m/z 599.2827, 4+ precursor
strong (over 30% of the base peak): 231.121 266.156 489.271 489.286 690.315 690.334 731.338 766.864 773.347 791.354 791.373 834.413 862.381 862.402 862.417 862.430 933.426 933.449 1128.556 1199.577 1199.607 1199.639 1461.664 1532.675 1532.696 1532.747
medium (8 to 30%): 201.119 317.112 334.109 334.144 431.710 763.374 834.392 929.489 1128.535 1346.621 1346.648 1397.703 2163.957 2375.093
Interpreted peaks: 431.710 b8++, 731.338 y14++, 763.374 b7, 766.864 b15++, 862.430 b8, 933.449 b9, 1346.621 y13-H2O, 1461.664 y14, 1532.696 b15
Peptide call: SCTRIVCVAPSCQPSVCVPVSCR
Est. probability: 0.40
Measured neutral mass: 2393.102 Da

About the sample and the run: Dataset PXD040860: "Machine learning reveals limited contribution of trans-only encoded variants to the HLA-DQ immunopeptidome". The analysed material came from Homo sapiens. Experimental condition: run type: fraction series; strain: IHW09052; material: HLA-homozygous B lymphoblastoid cells; medium: RPMI with 15% fetal bovine serum and sodium pyruvate; extract: HLA-DQ-bound peptides (SPVL3 antibody affinity eluate); fraction: RP-HPLC fraction 22. Enzyme field: none; sample not digested. Measurements were performed with TripleTOF 5600 as the instrument.